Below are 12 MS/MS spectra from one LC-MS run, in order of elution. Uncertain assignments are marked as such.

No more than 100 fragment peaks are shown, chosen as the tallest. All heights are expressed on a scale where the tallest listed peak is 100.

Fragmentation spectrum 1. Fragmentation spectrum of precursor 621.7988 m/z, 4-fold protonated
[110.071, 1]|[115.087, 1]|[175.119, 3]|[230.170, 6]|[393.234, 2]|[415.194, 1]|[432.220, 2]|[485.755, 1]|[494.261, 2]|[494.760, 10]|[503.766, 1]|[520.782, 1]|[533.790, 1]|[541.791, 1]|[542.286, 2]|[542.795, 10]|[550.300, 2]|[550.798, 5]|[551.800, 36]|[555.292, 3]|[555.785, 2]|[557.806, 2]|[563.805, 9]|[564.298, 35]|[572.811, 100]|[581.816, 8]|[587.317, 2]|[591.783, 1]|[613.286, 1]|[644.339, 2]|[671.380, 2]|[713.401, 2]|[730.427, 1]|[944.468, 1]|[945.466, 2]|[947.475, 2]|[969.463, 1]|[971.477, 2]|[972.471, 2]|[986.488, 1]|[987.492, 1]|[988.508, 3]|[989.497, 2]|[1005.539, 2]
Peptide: [TMT6plex]-S[Phospho]NNSK[TMT6plex]SDNHEDNNNK[TMT6plex], probability 25% / [TMT6plex]-SNNSK[TMT6plex]S[Phospho]DNHEDNNNK[TMT6plex], probability 20% / [TMT6plex]-SNNS[Phospho]K[TMT6plex]SDNHEDNNNK[TMT6plex], probability 10%
Peak identities for the leading candidate:
987.492: y13^2
944.468: y6-H2O
945.466: y6-NH3
587.317: b7-H3PO4^2
644.339: b8-H3PO4^2
110.071: H immonium
230.170: tag ion

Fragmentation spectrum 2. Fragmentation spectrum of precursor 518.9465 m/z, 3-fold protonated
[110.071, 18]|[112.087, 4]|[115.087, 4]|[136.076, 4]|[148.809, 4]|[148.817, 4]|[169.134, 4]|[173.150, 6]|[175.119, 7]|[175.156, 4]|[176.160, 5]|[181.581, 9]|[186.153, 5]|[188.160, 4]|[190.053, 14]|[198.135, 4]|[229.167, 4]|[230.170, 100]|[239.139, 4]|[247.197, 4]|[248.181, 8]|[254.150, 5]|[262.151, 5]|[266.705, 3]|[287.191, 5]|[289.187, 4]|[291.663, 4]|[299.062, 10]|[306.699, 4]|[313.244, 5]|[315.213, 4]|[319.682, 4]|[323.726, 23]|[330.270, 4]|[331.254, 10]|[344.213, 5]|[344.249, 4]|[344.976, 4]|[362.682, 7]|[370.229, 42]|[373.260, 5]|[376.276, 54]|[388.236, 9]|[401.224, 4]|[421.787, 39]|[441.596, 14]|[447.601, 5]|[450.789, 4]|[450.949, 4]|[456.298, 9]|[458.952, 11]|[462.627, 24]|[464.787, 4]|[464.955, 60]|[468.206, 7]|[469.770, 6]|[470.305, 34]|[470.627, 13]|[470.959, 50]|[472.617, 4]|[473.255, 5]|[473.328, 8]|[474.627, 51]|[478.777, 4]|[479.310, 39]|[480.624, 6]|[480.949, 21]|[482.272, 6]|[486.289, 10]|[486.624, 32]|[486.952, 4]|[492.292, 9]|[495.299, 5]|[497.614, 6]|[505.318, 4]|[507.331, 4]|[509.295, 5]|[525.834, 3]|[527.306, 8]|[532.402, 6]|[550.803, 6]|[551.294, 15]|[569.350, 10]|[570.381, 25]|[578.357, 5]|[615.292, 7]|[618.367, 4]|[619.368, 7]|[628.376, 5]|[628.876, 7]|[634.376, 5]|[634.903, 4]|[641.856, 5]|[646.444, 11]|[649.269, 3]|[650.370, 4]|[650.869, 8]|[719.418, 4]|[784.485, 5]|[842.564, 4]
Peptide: none found

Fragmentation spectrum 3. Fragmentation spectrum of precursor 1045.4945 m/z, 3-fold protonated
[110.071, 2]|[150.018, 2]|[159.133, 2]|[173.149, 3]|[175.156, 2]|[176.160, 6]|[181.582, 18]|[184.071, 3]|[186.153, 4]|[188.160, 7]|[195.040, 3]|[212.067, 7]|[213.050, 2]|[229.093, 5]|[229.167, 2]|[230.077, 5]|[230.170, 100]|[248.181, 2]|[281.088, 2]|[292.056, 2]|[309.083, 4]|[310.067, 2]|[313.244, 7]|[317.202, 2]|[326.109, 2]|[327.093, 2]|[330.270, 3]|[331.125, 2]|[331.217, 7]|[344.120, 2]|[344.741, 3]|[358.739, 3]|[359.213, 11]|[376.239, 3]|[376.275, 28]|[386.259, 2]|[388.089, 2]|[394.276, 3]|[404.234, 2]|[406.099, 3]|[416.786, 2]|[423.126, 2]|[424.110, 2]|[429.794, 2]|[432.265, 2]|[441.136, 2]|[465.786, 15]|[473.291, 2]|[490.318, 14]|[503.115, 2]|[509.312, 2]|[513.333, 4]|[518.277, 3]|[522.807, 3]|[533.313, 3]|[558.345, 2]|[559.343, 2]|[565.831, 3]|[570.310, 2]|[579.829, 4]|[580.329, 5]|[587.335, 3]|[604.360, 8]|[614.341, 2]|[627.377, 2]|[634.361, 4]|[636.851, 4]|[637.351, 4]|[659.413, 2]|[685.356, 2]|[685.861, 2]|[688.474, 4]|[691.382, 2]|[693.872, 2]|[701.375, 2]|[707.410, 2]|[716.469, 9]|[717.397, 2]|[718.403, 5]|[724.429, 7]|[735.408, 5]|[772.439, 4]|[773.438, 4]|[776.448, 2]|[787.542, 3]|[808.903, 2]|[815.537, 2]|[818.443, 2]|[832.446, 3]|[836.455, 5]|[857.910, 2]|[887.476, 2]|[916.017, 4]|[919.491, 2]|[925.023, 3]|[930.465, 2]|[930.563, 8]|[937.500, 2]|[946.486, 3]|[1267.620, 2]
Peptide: [TMT6plex]-EK[TMT6plex]VDNNNNNDDNNNDNNNNNK[TMT6plex] at M+1, probability 90%
Share of listed intensity explained: 54%
Peak identities:
376.275: y1
490.318: y2
604.360: y3
718.403: y4
832.446: y5
946.486: y6
359.213: b1
716.469: b2
358.739: b2^2
815.537: b3
930.563: b4
465.786: b4^2
522.807: b5^2
579.829: b6^2
636.851: b7^2
693.872: b8^2
473.291: y2-NH3
587.335: y3-NH3
701.375: y4-NH3
685.356: b8-NH3^2
331.217: a1
688.474: a2
787.542: a3
344.120: internal-DNN
230.170: tag ion
580.329: b6^2 M+1
637.351: b7^2 M+1
685.861: b8-NH3^2 M+1

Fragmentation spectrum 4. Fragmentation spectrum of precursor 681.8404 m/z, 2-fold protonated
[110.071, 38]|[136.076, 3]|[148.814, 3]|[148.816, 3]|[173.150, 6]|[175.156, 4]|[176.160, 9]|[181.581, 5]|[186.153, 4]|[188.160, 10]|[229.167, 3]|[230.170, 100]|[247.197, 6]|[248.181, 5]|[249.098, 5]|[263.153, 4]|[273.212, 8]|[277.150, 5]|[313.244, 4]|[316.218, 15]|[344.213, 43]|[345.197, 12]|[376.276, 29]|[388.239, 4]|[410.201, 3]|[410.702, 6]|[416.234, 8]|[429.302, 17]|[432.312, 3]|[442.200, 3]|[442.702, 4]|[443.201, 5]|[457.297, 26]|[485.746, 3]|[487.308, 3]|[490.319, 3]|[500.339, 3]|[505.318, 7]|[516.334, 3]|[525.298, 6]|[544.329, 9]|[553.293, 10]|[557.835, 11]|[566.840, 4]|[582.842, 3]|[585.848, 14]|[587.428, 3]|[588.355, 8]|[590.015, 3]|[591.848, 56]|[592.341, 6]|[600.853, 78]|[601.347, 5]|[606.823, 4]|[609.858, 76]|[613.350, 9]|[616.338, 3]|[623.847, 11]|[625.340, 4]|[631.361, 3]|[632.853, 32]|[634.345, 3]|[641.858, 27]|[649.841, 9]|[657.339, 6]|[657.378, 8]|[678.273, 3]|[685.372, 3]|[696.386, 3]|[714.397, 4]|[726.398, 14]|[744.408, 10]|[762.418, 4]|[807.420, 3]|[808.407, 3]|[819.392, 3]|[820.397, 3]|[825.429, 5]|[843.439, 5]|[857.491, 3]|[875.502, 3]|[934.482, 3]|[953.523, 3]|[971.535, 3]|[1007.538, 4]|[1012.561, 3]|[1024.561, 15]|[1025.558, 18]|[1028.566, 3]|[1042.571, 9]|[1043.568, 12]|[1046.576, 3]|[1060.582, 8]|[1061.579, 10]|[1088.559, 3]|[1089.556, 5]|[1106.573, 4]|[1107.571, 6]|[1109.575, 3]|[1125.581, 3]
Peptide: [TMT6plex]-NLSS[Phospho]M[Oxidation]EK[TMT6plex], probability 85%
Share of listed intensity explained: 31%
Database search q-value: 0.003
Peak identities:
376.276: y1
505.318: y2
344.213: b1
457.297: b2
544.329: b3
487.308: y2-H2O
588.355: y3-CH4SO
634.345: y3-H2O
808.407: y5-H3PO4
613.350: b4-H3PO4
316.218: a1
429.302: a2
516.334: a3
632.853: precursor-H3PO4^2
649.841: precursor-CH4SO^2
230.170: tag ion

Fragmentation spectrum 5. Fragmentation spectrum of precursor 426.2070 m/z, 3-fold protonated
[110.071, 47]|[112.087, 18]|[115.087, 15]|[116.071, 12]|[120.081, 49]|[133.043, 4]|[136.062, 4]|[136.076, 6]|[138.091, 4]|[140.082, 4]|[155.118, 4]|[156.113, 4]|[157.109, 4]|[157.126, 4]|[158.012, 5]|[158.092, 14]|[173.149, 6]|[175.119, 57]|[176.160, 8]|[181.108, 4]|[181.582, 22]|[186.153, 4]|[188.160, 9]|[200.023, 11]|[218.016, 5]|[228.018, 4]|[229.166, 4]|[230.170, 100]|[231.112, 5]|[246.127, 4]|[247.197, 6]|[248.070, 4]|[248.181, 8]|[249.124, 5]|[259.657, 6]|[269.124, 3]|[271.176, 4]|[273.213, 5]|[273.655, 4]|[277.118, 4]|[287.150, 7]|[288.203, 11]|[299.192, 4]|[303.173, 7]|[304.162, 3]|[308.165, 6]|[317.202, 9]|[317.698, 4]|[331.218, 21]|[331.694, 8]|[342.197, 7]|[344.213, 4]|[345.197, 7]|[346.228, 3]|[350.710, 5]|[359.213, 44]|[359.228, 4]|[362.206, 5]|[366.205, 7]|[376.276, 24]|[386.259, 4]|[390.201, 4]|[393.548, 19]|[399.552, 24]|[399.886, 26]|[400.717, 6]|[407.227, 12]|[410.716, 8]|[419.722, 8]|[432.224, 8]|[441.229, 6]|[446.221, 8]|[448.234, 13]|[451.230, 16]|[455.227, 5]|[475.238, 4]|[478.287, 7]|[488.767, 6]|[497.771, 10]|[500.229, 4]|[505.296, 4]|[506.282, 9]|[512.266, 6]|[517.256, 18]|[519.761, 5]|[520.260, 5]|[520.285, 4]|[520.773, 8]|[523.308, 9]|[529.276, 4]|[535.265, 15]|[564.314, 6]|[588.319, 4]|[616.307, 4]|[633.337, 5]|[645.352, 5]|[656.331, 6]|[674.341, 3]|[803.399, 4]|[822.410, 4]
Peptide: [TMT6plex]-C[Carbamidomethyl]RS[Phospho]IFER, probability 90%
Share of listed intensity explained: 32%
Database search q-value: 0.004
Peak identities:
175.119: y1
304.162: y2
451.230: y3
564.314: y4
390.201: b1
273.655: b2^2
157.109: y1-H2O
158.092: y1-NH3
633.337: y5-H3PO4
529.276: b2-NH3
308.165: b3-H3PO4^2
362.206: a1
393.548: precursor-H3PO4^3
112.087: R-NH3 immonium
120.081: F immonium
133.043: C(cam) immonium
230.170: tag ion

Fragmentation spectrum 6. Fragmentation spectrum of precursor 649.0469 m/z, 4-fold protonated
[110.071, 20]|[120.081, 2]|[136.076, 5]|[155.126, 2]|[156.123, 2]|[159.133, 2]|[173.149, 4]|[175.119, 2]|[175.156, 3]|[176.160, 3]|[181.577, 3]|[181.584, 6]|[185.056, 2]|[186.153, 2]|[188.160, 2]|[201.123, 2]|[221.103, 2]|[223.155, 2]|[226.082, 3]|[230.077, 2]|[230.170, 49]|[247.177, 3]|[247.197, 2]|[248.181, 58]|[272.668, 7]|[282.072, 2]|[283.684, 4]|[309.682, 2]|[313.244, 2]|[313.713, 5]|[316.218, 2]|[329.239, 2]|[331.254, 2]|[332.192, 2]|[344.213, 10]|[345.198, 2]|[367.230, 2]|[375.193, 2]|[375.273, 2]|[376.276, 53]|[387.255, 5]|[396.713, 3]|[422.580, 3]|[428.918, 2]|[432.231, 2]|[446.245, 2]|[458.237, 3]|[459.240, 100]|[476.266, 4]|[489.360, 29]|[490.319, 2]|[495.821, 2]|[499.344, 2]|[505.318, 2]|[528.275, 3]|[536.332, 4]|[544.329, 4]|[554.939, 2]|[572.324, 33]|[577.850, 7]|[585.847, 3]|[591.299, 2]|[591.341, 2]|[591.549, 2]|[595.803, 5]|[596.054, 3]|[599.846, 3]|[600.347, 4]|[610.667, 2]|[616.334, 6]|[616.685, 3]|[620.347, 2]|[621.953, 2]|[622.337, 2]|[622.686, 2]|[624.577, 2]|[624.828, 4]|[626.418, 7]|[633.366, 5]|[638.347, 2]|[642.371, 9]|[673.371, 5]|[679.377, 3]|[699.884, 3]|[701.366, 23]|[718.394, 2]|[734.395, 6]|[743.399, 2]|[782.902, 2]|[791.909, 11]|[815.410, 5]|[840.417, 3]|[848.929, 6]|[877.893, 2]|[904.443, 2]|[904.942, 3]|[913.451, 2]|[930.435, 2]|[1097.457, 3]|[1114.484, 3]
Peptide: no confident match

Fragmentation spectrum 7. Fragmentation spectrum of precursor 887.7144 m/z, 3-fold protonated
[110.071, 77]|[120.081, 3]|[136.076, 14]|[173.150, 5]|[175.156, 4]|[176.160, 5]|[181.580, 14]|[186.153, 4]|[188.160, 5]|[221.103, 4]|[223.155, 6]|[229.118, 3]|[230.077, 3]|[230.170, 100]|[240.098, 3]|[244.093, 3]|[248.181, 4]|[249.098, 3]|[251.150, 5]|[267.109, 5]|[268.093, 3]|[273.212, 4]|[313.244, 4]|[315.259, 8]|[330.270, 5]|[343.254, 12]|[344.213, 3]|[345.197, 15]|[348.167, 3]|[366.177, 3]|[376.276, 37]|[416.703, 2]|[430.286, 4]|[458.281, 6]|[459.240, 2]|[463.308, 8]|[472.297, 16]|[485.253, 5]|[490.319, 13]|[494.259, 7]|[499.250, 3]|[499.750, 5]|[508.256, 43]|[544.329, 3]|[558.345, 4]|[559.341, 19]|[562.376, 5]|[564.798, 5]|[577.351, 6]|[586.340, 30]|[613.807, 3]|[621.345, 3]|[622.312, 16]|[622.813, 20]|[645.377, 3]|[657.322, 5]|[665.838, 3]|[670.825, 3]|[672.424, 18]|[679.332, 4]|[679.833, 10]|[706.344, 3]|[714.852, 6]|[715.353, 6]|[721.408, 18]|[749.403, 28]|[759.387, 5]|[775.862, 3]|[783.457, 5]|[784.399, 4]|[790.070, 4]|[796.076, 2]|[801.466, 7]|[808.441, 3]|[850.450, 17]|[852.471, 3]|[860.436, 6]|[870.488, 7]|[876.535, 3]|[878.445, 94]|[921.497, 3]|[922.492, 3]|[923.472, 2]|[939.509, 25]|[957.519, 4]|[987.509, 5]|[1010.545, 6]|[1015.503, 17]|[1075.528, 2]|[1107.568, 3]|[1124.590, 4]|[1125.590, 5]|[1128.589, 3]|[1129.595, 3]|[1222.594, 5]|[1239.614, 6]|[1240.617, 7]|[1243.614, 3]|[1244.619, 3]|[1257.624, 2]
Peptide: no peptide assigned

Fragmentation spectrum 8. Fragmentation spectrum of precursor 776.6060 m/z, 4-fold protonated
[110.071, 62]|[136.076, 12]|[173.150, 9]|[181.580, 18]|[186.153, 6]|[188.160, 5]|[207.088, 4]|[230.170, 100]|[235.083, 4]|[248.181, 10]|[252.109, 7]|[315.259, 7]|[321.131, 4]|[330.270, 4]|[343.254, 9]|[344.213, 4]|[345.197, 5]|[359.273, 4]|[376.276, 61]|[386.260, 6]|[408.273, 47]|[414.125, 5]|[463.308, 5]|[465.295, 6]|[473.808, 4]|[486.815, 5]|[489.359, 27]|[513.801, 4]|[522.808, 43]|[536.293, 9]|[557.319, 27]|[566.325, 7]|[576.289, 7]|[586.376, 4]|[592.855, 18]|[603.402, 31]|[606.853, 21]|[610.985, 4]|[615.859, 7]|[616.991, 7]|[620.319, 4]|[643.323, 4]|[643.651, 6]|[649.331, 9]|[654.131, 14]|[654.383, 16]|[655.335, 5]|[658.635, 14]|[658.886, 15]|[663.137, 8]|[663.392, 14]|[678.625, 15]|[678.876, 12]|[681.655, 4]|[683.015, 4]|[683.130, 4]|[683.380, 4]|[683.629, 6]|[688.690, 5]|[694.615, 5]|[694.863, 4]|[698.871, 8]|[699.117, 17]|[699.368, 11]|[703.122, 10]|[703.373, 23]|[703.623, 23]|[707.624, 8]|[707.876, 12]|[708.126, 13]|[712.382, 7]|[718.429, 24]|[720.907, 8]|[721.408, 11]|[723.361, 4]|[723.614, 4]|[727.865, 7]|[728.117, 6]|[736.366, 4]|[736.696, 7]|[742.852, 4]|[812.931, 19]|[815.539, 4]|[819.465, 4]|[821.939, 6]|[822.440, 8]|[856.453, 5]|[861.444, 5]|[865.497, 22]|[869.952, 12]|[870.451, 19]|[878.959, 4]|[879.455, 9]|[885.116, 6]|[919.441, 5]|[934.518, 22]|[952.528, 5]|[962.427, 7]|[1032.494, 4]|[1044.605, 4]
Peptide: unassigned

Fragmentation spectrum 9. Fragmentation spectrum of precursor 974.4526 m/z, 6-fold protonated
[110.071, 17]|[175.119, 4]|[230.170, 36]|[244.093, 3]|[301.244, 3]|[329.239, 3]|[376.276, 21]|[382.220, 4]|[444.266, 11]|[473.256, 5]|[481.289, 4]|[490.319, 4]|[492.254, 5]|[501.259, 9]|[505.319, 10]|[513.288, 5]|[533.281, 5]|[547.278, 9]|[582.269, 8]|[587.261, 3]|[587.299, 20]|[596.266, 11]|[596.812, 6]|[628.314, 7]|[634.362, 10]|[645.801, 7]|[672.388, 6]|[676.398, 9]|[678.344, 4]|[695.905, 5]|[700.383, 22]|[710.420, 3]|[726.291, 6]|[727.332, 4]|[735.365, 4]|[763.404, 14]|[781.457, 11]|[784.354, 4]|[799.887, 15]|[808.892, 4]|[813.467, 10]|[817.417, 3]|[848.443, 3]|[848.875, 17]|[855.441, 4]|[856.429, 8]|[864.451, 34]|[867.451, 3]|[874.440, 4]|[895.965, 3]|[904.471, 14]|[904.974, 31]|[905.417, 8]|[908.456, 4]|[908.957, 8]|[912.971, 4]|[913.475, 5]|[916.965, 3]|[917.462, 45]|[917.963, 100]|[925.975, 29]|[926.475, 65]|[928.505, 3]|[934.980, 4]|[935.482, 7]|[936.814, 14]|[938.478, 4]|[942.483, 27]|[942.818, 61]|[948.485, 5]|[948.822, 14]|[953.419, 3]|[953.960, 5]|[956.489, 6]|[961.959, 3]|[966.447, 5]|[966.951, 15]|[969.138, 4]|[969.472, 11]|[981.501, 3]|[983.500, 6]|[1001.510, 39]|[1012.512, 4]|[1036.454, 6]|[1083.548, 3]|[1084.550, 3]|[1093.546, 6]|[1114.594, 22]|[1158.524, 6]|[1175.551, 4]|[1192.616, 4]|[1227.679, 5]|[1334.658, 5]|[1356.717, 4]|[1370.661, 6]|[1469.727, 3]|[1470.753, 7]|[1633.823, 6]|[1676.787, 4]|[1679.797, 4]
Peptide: not identified

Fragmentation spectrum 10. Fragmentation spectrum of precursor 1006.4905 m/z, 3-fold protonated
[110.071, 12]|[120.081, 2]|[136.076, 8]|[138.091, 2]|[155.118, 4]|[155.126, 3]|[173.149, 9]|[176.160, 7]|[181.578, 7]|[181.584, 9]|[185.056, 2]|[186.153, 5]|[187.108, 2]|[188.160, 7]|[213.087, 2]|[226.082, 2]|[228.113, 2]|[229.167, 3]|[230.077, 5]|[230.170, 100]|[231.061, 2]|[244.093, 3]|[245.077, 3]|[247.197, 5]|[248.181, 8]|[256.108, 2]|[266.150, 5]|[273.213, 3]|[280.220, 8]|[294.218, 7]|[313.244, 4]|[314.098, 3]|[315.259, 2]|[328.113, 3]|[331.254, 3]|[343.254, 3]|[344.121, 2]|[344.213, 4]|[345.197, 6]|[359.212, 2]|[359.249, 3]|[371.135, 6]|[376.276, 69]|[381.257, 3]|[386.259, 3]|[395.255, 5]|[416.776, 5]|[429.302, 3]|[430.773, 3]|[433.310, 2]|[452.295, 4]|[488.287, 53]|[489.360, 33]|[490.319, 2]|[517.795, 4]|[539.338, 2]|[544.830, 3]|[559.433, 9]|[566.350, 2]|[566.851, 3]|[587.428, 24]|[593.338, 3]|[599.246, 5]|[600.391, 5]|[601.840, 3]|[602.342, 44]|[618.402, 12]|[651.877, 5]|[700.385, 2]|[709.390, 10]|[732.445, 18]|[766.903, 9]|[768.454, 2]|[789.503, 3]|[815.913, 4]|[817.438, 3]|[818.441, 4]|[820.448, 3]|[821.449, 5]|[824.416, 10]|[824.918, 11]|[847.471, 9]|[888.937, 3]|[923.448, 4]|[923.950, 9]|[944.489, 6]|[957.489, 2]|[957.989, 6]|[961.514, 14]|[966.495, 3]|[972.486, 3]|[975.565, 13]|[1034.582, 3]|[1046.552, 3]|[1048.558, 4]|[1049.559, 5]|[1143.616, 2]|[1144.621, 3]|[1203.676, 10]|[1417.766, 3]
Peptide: unidentified

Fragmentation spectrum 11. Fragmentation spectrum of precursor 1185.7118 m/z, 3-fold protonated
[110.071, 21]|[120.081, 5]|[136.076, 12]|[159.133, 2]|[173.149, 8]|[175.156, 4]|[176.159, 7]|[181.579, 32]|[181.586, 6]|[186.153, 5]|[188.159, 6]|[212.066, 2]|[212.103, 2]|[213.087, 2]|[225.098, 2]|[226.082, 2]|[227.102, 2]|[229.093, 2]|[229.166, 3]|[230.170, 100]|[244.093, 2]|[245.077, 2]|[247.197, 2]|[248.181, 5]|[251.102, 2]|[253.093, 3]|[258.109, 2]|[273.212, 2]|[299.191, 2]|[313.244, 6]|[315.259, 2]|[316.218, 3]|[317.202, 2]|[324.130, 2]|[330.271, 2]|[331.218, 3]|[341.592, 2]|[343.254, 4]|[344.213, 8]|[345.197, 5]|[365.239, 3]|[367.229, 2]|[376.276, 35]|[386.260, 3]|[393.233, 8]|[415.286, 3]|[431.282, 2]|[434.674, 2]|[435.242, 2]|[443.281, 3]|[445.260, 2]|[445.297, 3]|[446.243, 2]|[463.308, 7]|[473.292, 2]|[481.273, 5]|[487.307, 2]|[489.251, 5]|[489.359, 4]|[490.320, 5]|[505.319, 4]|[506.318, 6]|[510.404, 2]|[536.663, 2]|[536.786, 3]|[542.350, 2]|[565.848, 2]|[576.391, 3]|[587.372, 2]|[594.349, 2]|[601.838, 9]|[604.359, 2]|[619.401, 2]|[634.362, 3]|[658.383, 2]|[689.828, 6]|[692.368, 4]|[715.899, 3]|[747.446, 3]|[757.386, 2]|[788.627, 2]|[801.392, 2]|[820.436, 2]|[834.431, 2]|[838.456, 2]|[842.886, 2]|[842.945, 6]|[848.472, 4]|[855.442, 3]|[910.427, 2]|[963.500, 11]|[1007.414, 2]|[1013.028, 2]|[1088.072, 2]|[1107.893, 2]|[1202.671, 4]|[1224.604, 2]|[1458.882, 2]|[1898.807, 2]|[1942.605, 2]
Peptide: no peptide assigned

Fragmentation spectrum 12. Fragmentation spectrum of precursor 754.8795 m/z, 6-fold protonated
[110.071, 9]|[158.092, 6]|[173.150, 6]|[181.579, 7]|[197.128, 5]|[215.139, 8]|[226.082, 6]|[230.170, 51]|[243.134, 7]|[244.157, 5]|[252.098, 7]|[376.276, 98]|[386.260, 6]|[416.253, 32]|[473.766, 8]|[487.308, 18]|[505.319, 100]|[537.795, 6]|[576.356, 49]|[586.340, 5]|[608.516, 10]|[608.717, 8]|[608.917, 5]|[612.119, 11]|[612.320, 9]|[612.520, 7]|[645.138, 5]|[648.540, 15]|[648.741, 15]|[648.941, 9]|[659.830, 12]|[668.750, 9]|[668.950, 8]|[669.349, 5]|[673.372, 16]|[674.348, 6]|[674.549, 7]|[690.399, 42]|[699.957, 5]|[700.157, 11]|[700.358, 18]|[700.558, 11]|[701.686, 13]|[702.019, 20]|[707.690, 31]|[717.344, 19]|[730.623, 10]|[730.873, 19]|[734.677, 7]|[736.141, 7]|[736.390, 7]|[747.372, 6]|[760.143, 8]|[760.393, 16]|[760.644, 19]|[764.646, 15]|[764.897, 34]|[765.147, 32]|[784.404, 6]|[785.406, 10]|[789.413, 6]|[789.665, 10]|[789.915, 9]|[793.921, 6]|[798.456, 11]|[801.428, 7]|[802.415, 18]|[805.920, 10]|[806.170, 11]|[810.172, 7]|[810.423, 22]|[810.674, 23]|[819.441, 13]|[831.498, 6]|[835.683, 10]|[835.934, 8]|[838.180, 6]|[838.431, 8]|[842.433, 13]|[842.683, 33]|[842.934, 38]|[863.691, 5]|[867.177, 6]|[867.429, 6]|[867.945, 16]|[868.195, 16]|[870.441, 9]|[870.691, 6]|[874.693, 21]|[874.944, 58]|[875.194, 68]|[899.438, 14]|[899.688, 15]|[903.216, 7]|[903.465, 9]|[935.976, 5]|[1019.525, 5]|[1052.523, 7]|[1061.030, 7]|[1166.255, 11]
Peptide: none found

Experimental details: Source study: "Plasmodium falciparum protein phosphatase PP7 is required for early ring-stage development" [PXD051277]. The specimen is from Plasmodium falciparum 3D7. Sample conditions: strain: 3D7 DiCre PP7-HA:loxP; material: schizonts (saponin-lysed parasite pellet); medium: RPMI 1640 with Albumax II in human erythrocytes; extract: SMOAC phosphopeptide enrichment, basic reversed-phase fractionation; tmt channels: vehicle (DMSO) vs rapamycin-induced PP7 disruption, 5 each; fraction: fraction 4. Proteolytic enzyme: trypsin. The instrument was Orbitrap Eclipse, and the fragmentation method was HCD.